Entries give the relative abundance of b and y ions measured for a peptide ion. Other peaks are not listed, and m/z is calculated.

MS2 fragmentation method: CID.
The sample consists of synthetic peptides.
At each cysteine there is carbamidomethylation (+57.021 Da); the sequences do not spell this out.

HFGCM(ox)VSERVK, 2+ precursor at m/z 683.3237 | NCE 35
246.181 1 y2
285.135 57 b2
325.115 2 b5(2+)
342.156 3 b3
359.216 1 y6(2+)
402.282 15 y3
482.686 4 b8(2+)
502.187 6 b4
512.749 2 y8(2+)
531.325 3 y4
541.260 7 y9(2+)
560.737 27 b9(2+)
610.271 50 b10(2+)
614.794 100 y10(2+)
649.222 6 b5
717.425 5 y6
748.291 7 b6
835.323 3 b7
864.461 7 y7
964.365 10 b8
1024.491 6 y8
1081.513 80 y9
1120.466 3 b9
1219.535 4 b10
1228.581 12 y10

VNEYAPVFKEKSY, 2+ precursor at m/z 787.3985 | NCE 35
269.113 3 y2
343.161 8 b3
397.208 4 y3
499.271 2 y8(2+)
506.225 6 b4
526.251 4 y4
534.790 3 y9(2+)
577.262 14 b5
589.298 1 b10(2+)
616.322 2 y10(2+)
653.346 12 b11(2+)
654.346 14 y5
674.314 1 b6
680.843 10 y11(2+)
696.862 44 b12(2+)
737.864 12 y12(2+)
773.383 4 b7
801.414 14 y6
900.483 2 y7
920.451 5 b8
997.535 100 y8
1048.546 2 b9
1068.572 30 y9
1177.589 12 b10
1231.636 12 y10
1305.684 8 b11
1360.678 5 y11
1474.721 1 y12

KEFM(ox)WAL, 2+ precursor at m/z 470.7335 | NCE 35
132.102 1 y1
203.139 4 y2
258.145 2 b2
276.628 1 b4(2+)
369.668 4 b5(2+)
389.218 8 y3
405.186 100 b6(2+)
405.213 100 b3
536.254 2 y4
552.249 11 b4
683.322 3 y5
738.328 13 b5
809.365 76 b6
812.365 1 y6

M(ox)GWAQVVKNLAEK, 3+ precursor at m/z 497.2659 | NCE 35
147.113 1 y1
174.100 1 y3(2+)
205.064 4 b2
230.642 1 y4(2+)
276.155 1 y2
347.193 7 y3
351.711 5 y6(2+)
391.143 13 b3
401.245 7 y7(2+)
450.779 8 y8(2+)
458.739 1 b8(2+)
460.277 1 y4
514.809 9 y9(2+)
515.761 2 b9(2+)
550.327 100 y10(2+)
574.320 5 y5
590.239 2 b5
607.821 2 b11(2+)
643.367 50 y11(2+)
671.878 47 y12(2+)
672.342 47 b12(2+)
689.308 4 b6
702.414 5 y6
788.376 2 b7
801.483 1 y7
900.551 1 y8
916.471 1 b8
1028.610 1 y9
1214.635 1 b11

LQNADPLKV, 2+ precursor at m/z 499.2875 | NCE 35
242.150 28 b2
246.181 10 y2
356.193 4 b3
359.265 1 y3
378.716 1 y7(2+)
427.230 13 b4
440.748 100 b8(2+)
442.745 6 y8(2+)
456.318 42 y4
542.257 36 b5
571.345 11 y5
639.310 2 b6
642.382 9 y6
752.394 42 b7
756.425 72 y7
880.489 21 b8
884.484 2 y8